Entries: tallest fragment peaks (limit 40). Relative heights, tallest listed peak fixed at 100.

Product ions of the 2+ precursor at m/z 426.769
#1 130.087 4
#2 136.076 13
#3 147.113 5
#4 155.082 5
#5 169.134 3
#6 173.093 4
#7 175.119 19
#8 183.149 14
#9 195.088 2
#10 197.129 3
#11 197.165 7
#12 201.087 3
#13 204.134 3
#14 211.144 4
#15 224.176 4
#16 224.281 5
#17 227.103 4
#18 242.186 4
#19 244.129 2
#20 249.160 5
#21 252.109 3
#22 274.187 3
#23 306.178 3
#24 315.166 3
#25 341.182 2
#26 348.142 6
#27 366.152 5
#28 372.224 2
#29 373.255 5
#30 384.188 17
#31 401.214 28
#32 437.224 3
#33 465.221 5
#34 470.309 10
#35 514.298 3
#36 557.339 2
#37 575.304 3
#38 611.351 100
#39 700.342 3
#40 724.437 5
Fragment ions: y5 (611.351); y3 (401.214); y1 (175.119); y3-NH3 (384.188); int. IP-CO (183.149); y6 (724.437); int. IP (211.144); b2 (242.186); int. PE (227.103); b2-H2O (224.176); y5(2+) (306.178); y4 (514.298)
Possible peptides:
  KIPIPER - 95%
PTMs: none
Elemental formula: C39H69N11O10
Calculated mass: 851.5229 Da
Share of listed intensity explained: 63%
Cleavages seen: 5 of 6
Source protein: protein-synthesizing GTPase (KK1_029165, A0A151S2U9)
Protein positions: 234-240
Precursor neutral mass: 851.523 Da
Stretches of unproven order: P5-E6

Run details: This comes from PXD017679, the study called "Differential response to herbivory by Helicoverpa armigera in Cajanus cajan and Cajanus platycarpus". Source species: Cajanus cajan. The proteins had been digested by trypsin. Spectra from Q Exactive HF.